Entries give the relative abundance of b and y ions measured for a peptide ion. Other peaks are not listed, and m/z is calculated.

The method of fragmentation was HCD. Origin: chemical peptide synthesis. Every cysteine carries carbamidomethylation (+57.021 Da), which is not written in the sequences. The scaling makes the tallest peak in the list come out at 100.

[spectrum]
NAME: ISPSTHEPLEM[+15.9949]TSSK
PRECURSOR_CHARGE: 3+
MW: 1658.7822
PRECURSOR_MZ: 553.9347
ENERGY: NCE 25
| 201.123 | 20 | "b2";
| 454.723 | 5 | "y8(2+)";
| 638.298 | 2 | "y11(2+)";
| 681.814 | 4 | "y12(2+)";
| 730.340 | 100 | "y13(2+)";
| 773.856 | 25 | "y14(2+)";
| 908.439 | 6 | "y8"

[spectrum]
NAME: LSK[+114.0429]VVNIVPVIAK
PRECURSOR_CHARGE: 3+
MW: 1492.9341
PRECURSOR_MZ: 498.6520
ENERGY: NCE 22
| 201.123 | 2 | "b2";
| 218.150 | 1 | "y2";
| 264.181 | 13 | "y5(2+)";
| 313.715 | 3 | "y6(2+)";
| 321.203 | 1 | "b5(2+)";
| 331.234 | 3 | "y3";
| 370.257 | 1 | "y7(2+)";
| 378.224 | 8 | "b6(2+)";
| 427.279 | 2 | "y8(2+)";
| 430.302 | 1 | "y4";
| 434.766 | 21 | "b7(2+)";
| 484.300 | 6 | "b8(2+)";
| 527.355 | 100 | "y5";
| 542.330 | 3 | "b4";
| 626.424 | 22 | "y6";
| 641.398 | 7 | "b5";
| 647.416 | 3 | "y11(2+)";
| 690.932 | 4 | "y12(2+)";
| 739.508 | 7 | "y7";
| 755.441 | 22 | "b6";
| 853.551 | 5 | "y8";
| 868.525 | 32 | "b7";
| 967.594 | 2 | "b8"

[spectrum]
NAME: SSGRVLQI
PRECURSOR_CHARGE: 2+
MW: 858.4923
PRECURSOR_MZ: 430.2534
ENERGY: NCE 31
| 132.102 | 36 | "y1";
| 175.071 | 21 | "b2";
| 244.135 | 6 | "b5(2+)";
| 260.160 | 5 | "y2";
| 300.677 | 5 | "b6(2+)";
| 364.706 | 3 | "b7(2+)";
| 388.194 | 30 | "b4";
| 487.262 | 41 | "b5";
| 600.346 | 100 | "b6";
| 685.436 | 39 | "y6";
| 728.405 | 72 | "b7";
| 772.468 | 16 | "y7"

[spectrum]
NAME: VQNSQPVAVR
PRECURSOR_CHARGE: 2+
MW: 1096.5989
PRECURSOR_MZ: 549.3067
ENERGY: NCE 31
| 175.119 | 19 | "y1";
| 228.134 | 49 | "b2";
| 274.187 | 4 | "y2";
| 342.177 | 9 | "b3";
| 345.224 | 11 | "y3";
| 429.209 | 18 | "b4";
| 499.773 | 6 | "y9(2+)";
| 541.346 | 74 | "y5";
| 557.268 | 6 | "b5";
| 669.404 | 13 | "y6";
| 756.436 | 20 | "y7";
| 870.479 | 100 | "y8";
| 998.538 | 4 | "y9"

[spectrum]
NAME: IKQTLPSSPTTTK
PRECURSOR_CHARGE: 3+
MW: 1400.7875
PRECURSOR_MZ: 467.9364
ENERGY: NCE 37
| 147.113 | 20 | "y1";
| 175.108 | 2 | "y3(2+)";
| 236.150 | 3 | "b4(2+)";
| 242.186 | 16 | "b2";
| 248.160 | 28 | "y2";
| 274.158 | 24 | "y5(2+)";
| 317.674 | 2 | "y6(2+)";
| 349.208 | 41 | "y3";
| 370.245 | 14 | "b3";
| 409.716 | 26 | "y8(2+)";
| 450.256 | 28 | "y4";
| 471.293 | 40 | "b4";
| 547.309 | 100 | "y5";
| 584.377 | 18 | "b5";
| 634.341 | 46 | "y6";
| 721.373 | 60 | "y7";
| 818.425 | 53 | "y8"

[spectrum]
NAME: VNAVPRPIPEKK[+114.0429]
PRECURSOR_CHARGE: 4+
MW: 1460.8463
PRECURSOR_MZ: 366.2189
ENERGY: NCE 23
| 214.119 | 9 | "b2";
| 261.156 | 3 | "y1";
| 285.156 | 11 | "b3";
| 308.177 | 4 | "y4(2+)";
| 360.217 | 6 | "y8(3+)";
| 389.251 | 2 | "y2";
| 393.240 | 1 | "y9(3+)";
| 424.261 | 1 | "b8(2+)";
| 454.933 | 1 | "y11(3+)";
| 518.293 | 1 | "y3";
| 539.822 | 100 | "y8(2+)";
| 589.356 | 22 | "y9(2+)";
| 601.356 | 2 | "b11(2+)";
| 615.346 | 8 | "y4";
| 624.875 | 19 | "y10(2+)";
| 825.483 | 1 | "y6"

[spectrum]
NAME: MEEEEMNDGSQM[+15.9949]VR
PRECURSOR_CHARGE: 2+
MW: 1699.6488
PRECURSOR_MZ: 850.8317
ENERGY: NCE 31
| 175.119 | 26 | "y1";
| 261.090 | 100 | "b2";
| 274.187 | 17 | "y2";
| 390.133 | 56 | "b3";
| 421.223 | 17 | "y3";
| 519.176 | 29 | "b4";
| 527.226 | 1 | "y9(2+)";
| 549.281 | 19 | "y4";
| 636.313 | 19 | "y5";
| 648.218 | 22 | "b5";
| 693.335 | 78 | "y6";
| 779.259 | 5 | "b6";
| 808.362 | 48 | "y7";
| 922.405 | 95 | "y8";
| 1008.328 | 2 | "b8";
| 1053.445 | 76 | "y9";
| 1182.488 | 41 | "y10";
| 1311.530 | 26 | "y11";
| 1440.573 | 16 | "y12";
| 1569.616 | 1 | "y13"

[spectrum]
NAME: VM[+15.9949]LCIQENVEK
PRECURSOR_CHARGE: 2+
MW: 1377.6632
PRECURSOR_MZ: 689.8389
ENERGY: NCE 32
| 147.113 | 25 | "y1";
| 247.111 | 100 | "b2";
| 276.155 | 23 | "y2";
| 360.195 | 27 | "b3";
| 375.224 | 14 | "y3";
| 489.267 | 32 | "y4";
| 510.245 | 3 | "y8(2+)";
| 520.226 | 12 | "b4";
| 566.787 | 2 | "y9(2+)";
| 618.309 | 29 | "y5";
| 633.310 | 3 | "b5";
| 640.305 | 6 | "y10(2+)";
| 746.368 | 36 | "y6";
| 859.452 | 41 | "y7";
| 1004.454 | 5 | "b8";
| 1019.483 | 60 | "y8";
| 1103.522 | 3 | "b9";
| 1132.567 | 87 | "y9";
| 1279.602 | 2 | "y10"

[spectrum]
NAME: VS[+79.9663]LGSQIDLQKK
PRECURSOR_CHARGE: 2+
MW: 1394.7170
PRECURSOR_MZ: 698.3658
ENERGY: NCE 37
| 147.113 | 78 | "y1";
| 275.208 | 64 | "y2";
| 403.266 | 25 | "y3";
| 436.764 | 15 | "y7(2+)";
| 480.280 | 13 | "y8(2+)";
| 508.790 | 41 | "y9(2+)";
| 516.350 | 61 | "y4";
| 631.377 | 87 | "y5";
| 744.461 | 100 | "y6";
| 872.520 | 35 | "y7";
| 959.552 | 40 | "y8";
| 1016.573 | 97 | "y9"